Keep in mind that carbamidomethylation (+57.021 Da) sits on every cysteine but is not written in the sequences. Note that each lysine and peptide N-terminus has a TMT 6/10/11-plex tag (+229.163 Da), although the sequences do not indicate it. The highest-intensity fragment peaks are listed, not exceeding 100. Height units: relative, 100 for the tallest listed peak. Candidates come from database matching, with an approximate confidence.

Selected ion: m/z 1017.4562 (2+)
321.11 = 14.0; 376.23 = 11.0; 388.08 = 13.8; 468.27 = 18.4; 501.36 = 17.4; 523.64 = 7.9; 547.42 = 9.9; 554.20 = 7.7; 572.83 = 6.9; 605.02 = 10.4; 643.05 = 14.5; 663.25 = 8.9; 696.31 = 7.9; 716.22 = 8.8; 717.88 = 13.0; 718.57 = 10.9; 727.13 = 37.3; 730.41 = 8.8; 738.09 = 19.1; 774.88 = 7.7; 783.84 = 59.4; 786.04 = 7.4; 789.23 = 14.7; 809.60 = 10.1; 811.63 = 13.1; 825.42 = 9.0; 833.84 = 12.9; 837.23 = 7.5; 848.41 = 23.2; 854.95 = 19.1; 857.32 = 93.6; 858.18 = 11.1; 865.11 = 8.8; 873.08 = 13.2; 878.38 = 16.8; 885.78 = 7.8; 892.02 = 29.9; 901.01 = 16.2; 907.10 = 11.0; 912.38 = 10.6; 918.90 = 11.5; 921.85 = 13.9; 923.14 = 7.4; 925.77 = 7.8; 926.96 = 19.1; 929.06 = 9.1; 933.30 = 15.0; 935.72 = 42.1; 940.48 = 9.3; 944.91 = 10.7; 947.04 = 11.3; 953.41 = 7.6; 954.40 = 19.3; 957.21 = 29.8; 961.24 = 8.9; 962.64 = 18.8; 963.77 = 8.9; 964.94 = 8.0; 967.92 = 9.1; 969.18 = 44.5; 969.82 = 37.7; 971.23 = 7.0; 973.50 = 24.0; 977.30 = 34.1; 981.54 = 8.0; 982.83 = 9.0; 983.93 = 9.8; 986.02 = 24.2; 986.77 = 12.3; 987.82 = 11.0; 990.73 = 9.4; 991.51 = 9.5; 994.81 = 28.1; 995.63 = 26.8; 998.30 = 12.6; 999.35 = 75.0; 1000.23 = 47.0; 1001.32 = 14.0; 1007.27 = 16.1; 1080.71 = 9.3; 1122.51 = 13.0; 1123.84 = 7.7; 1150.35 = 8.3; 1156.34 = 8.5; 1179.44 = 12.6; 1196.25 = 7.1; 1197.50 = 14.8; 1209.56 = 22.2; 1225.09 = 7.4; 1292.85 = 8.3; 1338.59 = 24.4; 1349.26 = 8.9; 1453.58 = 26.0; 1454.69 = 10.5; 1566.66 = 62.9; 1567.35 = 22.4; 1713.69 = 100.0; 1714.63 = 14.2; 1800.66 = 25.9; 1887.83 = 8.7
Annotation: 321.11 y3; 468.27 y4; 547.42 b3; 696.31 y6; 825.42 y7; 878.38 b6; 912.38 y8; 1122.51 b8; 1156.34 y10; 1209.56 b9; 1338.59 b10; 1453.58 b11; 1454.69 b11 iso1; 1566.66 b12; 1713.69 b13; 1714.63 b13 iso1; 1800.66 b14; 1887.83 b15
Potential peptides: {"GLFSDEEDSEDLFSSQ": "99%"}
Modified residues: only the fixed ones; Chemical formula: C84[13C]4H129N18[15N]O36; Mass error: +1.3 ppm; Intensity explained: 22%; Precursor neutral mass: 2032.898 Da; Specificity: one end was not made by the enzyme; Order not shown by the fragments: G1-F3, S4-E6, E7-D8

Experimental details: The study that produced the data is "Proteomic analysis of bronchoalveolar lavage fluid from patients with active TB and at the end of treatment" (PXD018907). In terms of species, the sample is from Homo sapiens. Conditions of this sample: material: bronchoalveolar lavage fluid supernatant; mixed groups: active TB pretreatment and end of treatment in one TMT set; extract: albumin and IgG depleted, C18 StageTip fractionated peptides; fraction: fraction 2. Proteins were proteolysed with trypsin. For these measurements the instrument was Orbitrap Fusion Lumos and fragmentation was done by CID. Fragment masses are of low resolution, good to about 0.5 m/z.